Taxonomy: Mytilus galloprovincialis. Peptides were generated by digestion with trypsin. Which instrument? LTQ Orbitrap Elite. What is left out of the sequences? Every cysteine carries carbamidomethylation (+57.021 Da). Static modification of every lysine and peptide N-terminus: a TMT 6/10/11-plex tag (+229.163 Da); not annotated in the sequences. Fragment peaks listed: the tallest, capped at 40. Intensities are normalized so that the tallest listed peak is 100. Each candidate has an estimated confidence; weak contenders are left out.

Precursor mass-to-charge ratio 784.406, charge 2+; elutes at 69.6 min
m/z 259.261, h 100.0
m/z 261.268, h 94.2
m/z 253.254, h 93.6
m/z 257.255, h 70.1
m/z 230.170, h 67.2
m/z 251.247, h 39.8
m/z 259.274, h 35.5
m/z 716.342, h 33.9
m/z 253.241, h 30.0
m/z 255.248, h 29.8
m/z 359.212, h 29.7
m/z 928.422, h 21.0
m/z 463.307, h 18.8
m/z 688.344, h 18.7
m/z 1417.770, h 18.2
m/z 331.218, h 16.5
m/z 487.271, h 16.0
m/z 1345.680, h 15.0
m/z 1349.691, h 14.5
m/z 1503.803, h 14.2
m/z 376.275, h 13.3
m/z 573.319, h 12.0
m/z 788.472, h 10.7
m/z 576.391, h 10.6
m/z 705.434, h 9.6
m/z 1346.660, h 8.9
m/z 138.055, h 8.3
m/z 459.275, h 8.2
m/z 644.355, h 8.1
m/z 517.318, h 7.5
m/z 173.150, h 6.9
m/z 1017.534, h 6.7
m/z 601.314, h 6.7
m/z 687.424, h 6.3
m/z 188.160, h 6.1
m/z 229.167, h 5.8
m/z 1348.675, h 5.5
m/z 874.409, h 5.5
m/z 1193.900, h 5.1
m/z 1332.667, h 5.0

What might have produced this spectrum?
{"EQNDM[Oxidation]ELSK": 0.99}

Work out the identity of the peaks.
mz,ion
230.170,intact tag
331.218,a1
359.212,b1
376.275,y1
459.275,a2
463.307,y2
487.271,b2
573.319,a3
576.391,y3
601.314,b3
687.424,y4-H2O
688.344,a4
705.434,y4
716.342,b4
788.472,y5-CH4SO
928.422,b6-CH4SO
1017.534,y7-CH4SO